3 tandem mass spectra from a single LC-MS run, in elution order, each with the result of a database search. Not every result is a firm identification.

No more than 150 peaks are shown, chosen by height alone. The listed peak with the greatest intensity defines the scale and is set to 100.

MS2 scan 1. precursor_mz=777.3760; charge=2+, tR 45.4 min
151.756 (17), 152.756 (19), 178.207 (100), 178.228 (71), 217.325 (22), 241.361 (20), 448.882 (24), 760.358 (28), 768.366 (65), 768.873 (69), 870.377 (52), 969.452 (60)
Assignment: QDVK[+114.0429]VFSEDGTSK, probability 60%; another sequence or form, probability 40%
Peak identities: 870.377 = y8 | 969.452 = y9 | 768.366 = parent-H2O²⁺ | 768.873 = parent-NH3²⁺

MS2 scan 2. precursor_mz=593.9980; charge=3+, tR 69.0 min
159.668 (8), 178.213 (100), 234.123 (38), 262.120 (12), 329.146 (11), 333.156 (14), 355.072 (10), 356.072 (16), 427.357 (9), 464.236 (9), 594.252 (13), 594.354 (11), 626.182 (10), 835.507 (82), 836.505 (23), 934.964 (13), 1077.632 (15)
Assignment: NFAEQLK[+114.0429]PLVHLEK, probability 90%
Mods: a diglycine remnant of ubiquitin on K7; Mass error: +2.4 ppm; From protein: Mediator of RNA polymerase II transcription subunit 18 (MED18, Q9BUE0); Stretches of unproven order: N1-F2, E4-L6, P8-K14
Peak identities: 835.507 = y7 | 1077.632 = y8 | 262.120 = b2 | 333.156 = b3 | 464.236 = b7-H2O²⁺ | 234.123 = a2 | 329.146 = internal AEQ | 836.505 = y7 isotope

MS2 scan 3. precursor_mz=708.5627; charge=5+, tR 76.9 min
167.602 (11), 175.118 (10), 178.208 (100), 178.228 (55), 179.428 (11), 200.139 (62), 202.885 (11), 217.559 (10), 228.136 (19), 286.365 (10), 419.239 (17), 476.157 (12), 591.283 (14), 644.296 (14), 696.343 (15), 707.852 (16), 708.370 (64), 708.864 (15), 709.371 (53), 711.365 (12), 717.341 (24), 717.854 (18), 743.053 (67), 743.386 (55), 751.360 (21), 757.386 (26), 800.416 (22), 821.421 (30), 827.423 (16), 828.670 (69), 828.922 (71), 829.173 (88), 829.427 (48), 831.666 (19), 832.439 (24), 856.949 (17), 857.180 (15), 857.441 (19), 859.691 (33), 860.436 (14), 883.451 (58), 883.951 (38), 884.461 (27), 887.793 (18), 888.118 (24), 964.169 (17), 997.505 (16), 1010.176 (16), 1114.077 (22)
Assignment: NLDAVHDITVAYPHNIPQSEK[+114.0429]HLLQGDFPR, probability 90%
Mods: a diglycine remnant of ubiquitin on K21; Mass error: +0.5 ppm; From protein: Lysocardiolipin acyltransferase 1 (LCLAT1, Q6UWP7); Stretches of unproven order: N1-L2, D3-I8, T9-Y12, P13-I16, P17-L23, L24-Q25, G26-D27, F28-P29
Peak identities: 175.118 = y1 | 419.239 = y3 | 591.283 = y5 | 832.439 = y7 | 883.451 = y14²⁺ | 1114.077 = y18²⁺ | 743.053 = y18³⁺ | 887.793 = y22³⁺ | 228.136 = b2 | 860.436 = b8-H2O | 696.343 = b13-H2O²⁺ | 200.139 = a2 | 743.386 = y18³⁺ isotope | 883.951 = y14²⁺ isotope

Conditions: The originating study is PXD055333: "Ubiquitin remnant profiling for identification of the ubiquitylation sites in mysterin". Sample source (organism): Homo sapiens. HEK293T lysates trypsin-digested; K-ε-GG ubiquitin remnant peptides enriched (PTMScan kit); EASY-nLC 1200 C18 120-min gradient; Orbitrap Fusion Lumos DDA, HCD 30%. Recorded for this sample: strain: HEK293T; material: cells; genotype: mysterin RING finger mutant (H4014N) overexpression; extract: K-ε-GG ubiquitin remnant peptide enrichment. Cleaved with trypsin. Note that the data were acquired on Orbitrap Fusion Lumos with HCD fragmentation.